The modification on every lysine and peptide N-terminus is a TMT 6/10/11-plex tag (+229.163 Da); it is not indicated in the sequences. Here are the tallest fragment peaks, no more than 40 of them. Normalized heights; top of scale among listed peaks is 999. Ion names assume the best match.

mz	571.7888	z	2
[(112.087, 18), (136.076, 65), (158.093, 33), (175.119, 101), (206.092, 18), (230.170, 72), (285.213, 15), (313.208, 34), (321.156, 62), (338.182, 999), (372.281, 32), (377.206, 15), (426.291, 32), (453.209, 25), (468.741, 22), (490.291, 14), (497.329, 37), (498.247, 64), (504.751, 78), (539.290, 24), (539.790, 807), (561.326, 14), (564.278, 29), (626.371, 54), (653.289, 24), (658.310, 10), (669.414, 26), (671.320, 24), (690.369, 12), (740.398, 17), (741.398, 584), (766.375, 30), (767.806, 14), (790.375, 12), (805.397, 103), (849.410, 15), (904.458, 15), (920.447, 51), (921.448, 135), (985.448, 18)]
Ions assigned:
m/z 175.119: y1 +R
m/z 338.182: y2 +Y
m/z 453.209: y3 +D
m/z 653.289: y5 +AE
m/z 766.375: y6 +L
m/z 377.206: b1 +M(ox)
m/z 490.291: b2 +L
m/z 561.326: b3 +A
m/z 690.369: b4 +E
m/z 805.397: b5 +D
m/z 158.093: y1-NH3
m/z 321.156: y2-NH3
m/z 426.291: b2-CH4SO
m/z 497.329: b3-CH4SO
m/z 626.371: b4-CH4SO
m/z 741.398: b5-CH4SO
m/z 904.458: b6-CH4SO
m/z 539.790: p-CH4SO^2
m/z 112.087: immonium R-NH3
m/z 136.076: immonium Y
m/z 230.170: tag ion
Potential peptides: {"M(ox)LAEDYR": 0.99}
Calculated monoisotopic mass: 1141.5641 Da; Precursor mass error: -0.9 ppm; Explained intensity: 83%; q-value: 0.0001; Stretches of unproven order: none

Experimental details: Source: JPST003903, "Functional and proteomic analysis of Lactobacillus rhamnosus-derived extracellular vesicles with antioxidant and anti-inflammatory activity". Biological source: Lacticaseibacillus rhamnosus. Recorded for this sample: strain: BS-Pro-8 (KCTC 15876BP); material: bacterial vesicles (extracellular vesicles and cell-derived vesicles, pooled); method: TMT 6-plex, nano-LC C18, Orbitrap Exploris 480; tmt channels: extracellular vesicles and cell-derived vesicles. enzyme=trypsin. Tandem mass spectra were obtained by HCD.